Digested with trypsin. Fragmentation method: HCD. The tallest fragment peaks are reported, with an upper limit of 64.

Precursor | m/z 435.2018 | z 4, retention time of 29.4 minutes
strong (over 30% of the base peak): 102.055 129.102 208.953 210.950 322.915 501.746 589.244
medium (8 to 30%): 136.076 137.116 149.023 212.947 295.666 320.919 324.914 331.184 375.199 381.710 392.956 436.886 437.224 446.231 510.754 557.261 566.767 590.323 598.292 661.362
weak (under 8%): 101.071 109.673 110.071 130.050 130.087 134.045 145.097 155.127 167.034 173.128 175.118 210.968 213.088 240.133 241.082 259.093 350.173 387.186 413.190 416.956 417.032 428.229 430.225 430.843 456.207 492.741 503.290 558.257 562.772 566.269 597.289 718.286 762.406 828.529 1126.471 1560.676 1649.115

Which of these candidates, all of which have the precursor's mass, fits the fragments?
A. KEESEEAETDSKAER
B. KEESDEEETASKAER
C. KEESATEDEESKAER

Which one? B, KEESDEEETASKAER. Matches (b and y ions) = 6 for A, 14 for B and 6 for C.

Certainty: confident
Peak labels: 102.055 is imm(E), 175.118 is y(1), 240.133 is b(2)-H2O, 295.666 is y(5) 2+, 331.184 is y(6) 2+, 375.199 is y(3), 381.710 is y(7) 2+, 387.186 is b(3), 437.224 is y(8)-H2O 2+, 446.231 is y(8) 2+, 456.207 is b(4)-H2O, 501.746 is y(9)-H2O 2+, 503.290 is y(4), 510.754 is y(9) 2+, 566.269 is y(10)-H2O 2+, 589.244 is b(5), 590.323 is y(5), 661.362 is y(6), 718.286 is b(6), 762.406 is y(7)